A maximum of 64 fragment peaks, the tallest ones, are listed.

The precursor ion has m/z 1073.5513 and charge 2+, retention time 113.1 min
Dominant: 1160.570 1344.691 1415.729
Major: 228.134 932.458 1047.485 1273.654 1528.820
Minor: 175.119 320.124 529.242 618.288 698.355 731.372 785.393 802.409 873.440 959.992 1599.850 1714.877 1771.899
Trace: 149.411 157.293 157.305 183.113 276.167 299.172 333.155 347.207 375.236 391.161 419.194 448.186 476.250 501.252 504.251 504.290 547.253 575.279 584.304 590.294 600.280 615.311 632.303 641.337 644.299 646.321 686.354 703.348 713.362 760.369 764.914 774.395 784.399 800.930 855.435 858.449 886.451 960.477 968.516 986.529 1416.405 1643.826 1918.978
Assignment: GAVFGDALAALLDFSGHEVTR (0.99)
PTMs: none; Error: +1.2 ppm; Matched intensity: 84%; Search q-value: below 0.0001; Protein match: Arginine--tRNA ligase (argS, A1B373); Position in protein: 144-164; Observed mass: 2145.088 Da
Ions assigned: y(13) at 1415.729 | y(12) at 1344.691 | y(10) at 1160.570 | y(11) at 1273.654 | y(9) at 1047.485 | y(8) at 932.458 | y(14) at 1528.820 | b(3) at 228.134 | y(7) at 785.393 | y(15) at 1599.850 | b(8) at 731.372 | b(10) at 873.440 | b(7) at 618.288 | y(6) at 698.355 | b(9) at 802.409 | internal-FGD at 320.124 | y(16) at 1714.877 | y(1) at 175.119 | y(18)^2 at 959.992 | b(6)-18 at 529.242 | b(7)-18 at 600.280 | a(7) at 590.294 | y(18) at 1918.978 | y(2) at 276.167 | y(5) at 641.337 | y(3) at 375.236 | internal-FGDA at 391.161 | b(11) at 986.529 | b(6) at 547.253 | b(8)-18 at 713.362 | internal-VFGD at 419.194 | b(10)-18 at 855.435 | b(9)-18 at 784.399 | y(14)^2 at 764.914 | b(11)-18 at 968.516

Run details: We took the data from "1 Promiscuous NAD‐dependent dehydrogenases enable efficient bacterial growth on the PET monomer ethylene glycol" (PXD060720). Organism of origin: Paracoccus denitrificans SD1. The study asks which enzymes let Paracoccus denitrificans grow on the PET monomer ethylene glycol. Label-free whole-cell proteomics compared cells grown on ethylene glycol with cells grown on glyoxylate, and also profiled laboratory-evolved strains grown on ethylene glycol. Experimental condition: material: cells. Enzymatic digestion was performed using trypsin. Instrument = Orbitrap Exploris 480; fragmentation = HCD.